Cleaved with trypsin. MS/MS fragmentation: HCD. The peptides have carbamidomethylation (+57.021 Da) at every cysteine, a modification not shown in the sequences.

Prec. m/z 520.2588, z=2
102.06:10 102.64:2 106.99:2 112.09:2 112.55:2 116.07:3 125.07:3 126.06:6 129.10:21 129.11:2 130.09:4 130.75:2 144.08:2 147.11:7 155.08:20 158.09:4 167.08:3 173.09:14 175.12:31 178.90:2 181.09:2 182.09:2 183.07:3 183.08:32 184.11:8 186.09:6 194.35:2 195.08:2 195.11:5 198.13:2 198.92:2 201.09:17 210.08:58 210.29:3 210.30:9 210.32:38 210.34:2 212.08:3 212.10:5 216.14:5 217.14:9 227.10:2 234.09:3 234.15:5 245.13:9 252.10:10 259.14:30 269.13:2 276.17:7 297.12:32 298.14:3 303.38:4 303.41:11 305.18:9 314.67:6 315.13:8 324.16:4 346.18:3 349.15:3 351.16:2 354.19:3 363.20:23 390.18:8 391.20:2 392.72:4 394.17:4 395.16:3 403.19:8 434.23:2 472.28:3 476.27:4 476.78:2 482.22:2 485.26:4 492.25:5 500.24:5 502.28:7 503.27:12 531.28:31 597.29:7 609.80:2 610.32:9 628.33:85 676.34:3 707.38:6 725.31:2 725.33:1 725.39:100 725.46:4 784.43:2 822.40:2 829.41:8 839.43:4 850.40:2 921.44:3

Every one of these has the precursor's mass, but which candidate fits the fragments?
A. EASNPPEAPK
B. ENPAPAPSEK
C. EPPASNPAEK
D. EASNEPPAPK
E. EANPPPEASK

Answer: E, EANPPPEASK.

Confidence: almost certain
Fragment annotation: 102.06 [a1] | 129.10 [y1-18] | 130.09 [y1-17] | 147.11 [y1] | 158.09 [internal AN-28] | 173.09 [a2] | 183.08 [b2-18] | 184.11 [internal NP-28] | 186.09 [internal AN] | 195.11 [internal PP] | 201.09 [b2] | 212.10 [internal NP] | 216.14 [y2-18] | 227.10 [internal PE] | 234.15 [y2] | 297.12 [b3-18] | 298.14 [internal PEA] | 305.18 [y3] | 314.67 [y6^2+] | 315.13 [b3] | 324.16 [internal PPE] | 354.19 [y7-18^2+] | 363.20 [y7^2+] | 394.17 [b4-18] | 395.16 [b4-17] | 434.23 [y4] | 482.22 [internal PPEAS] | 492.25 [internal PPPEA] | 531.28 [y5] | 610.32 [y6-18] | 628.33 [y6] | 707.38 [y7-18] | 725.39 [y7] | 822.40 [y8-17] | 839.43 [y8]